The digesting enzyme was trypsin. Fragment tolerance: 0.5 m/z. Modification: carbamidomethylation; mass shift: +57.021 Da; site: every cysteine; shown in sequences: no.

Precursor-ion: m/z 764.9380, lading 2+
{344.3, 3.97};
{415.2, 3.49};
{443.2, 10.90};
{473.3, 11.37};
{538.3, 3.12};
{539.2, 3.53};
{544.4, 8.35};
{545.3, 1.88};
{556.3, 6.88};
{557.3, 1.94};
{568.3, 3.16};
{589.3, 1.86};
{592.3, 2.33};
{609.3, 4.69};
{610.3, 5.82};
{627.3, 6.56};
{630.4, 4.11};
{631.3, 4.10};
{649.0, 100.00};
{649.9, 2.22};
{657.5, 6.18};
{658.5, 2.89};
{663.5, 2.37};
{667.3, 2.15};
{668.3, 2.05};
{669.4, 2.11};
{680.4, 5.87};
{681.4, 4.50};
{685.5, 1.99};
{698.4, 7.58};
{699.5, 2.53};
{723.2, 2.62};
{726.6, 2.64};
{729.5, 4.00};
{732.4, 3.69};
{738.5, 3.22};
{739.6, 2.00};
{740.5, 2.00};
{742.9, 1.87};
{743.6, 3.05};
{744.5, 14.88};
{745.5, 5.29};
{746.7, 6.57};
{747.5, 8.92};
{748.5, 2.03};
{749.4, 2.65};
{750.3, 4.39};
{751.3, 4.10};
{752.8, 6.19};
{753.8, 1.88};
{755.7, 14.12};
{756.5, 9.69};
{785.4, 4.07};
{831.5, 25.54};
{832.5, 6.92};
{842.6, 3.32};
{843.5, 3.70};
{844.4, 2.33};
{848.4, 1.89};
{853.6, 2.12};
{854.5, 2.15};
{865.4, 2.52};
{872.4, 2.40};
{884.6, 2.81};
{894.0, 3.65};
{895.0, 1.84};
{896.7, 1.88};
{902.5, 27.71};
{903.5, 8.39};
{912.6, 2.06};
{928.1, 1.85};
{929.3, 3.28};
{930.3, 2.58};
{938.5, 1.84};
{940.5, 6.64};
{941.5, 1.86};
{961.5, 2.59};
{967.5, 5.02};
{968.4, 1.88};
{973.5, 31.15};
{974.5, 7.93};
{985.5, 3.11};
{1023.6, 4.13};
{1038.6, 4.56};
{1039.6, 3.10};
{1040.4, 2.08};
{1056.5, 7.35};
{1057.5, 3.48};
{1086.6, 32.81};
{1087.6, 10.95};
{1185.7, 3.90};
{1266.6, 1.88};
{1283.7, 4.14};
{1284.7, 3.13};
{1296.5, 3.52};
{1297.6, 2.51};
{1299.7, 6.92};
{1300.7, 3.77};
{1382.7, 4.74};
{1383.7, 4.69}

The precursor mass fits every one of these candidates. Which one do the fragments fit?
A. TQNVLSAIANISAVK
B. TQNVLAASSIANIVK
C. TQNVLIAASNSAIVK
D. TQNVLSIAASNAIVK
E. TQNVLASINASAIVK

B, which is TQNVLAASSIANIVK. Number of matched b and y ions: 11 for A, 22 for B, 13 for C, 14 for D and 13 for E.

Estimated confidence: 99%
Ion assignments:
415.2	a4
443.2	b4
473.3	y4
538.3	b5-H2O
539.2	b5-NH3
544.4	y5
545.3	y5 13C
556.3	b5
557.3	b5 13C
609.3	b6-H2O
610.3	b6-NH3
627.3	b6
657.5	y6
658.5	y6 13C
680.4	b7-H2O
698.4	b7
699.5	b7 13C
744.5	y7
745.5	y7 13C
755.7	prec-H2O^2
785.4	b8
831.5	y8
832.5	y8 13C
854.5	b9-H2O
872.4	b9
884.6	y9-H2O
902.5	y9
903.5	y9 13C
967.5	b10-H2O
973.5	y10
974.5	y10 13C
985.5	b10
1038.6	b11-H2O
1086.6	y11
1087.6	y11 13C
1185.7	y12
1266.6	b13-NH3
1283.7	b13
1284.7	b13 13C
1299.7	y13
1300.7	y13 13C
1382.7	b14
1383.7	b14 13C